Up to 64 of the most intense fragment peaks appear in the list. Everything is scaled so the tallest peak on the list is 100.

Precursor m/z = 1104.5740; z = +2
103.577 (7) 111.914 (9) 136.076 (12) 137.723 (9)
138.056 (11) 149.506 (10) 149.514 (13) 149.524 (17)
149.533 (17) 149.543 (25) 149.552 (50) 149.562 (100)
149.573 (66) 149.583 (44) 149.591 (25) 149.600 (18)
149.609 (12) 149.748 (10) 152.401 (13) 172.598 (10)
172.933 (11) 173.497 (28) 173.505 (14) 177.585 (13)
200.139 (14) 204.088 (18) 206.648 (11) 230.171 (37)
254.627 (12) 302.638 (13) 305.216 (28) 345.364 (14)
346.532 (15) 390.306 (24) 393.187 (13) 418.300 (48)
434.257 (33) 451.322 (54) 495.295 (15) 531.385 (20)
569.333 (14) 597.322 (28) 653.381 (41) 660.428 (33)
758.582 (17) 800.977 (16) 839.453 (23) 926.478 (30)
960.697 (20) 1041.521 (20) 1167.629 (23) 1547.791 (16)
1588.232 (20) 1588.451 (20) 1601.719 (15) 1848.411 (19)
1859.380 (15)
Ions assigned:
| m/z | ion |
|---|---|
| 451.322 | y1 |
| 653.381 | y3 |
| 1041.521 | y6 |
| 434.257 | b1 |
| 597.322 | b2 |
| 839.453 | b4 |
| 926.478 | b5 |
| 1167.629 | b7 |
| 569.333 | a2 |
| 136.076 | Imm-Y |
| 305.216 | intact tag |
Proposed peptides: {"(tmtpro)-EYLESLQC(cam)LDSDK(tmtpro)": "99%"}
Modified residues: a TMTpro tag on the N-terminus, carbamidomethylation on C8 and a TMTpro tag on K13; Formula: C83[13C]14H156N18[15N]4O33S; Mass error: +2.6 ppm; Protein match: E3 SUMO-protein ligase RanBP2 (Ranbp2, Q9ERU9); Species: Mus musculus; Measured neutral mass: 2207.133 Da

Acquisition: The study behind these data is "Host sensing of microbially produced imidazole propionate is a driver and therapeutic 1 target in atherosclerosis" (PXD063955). Sample from Mus musculus. The protease here was trypsin. Recorded with HCD fragmentation (instrument: Orbitrap Fusion).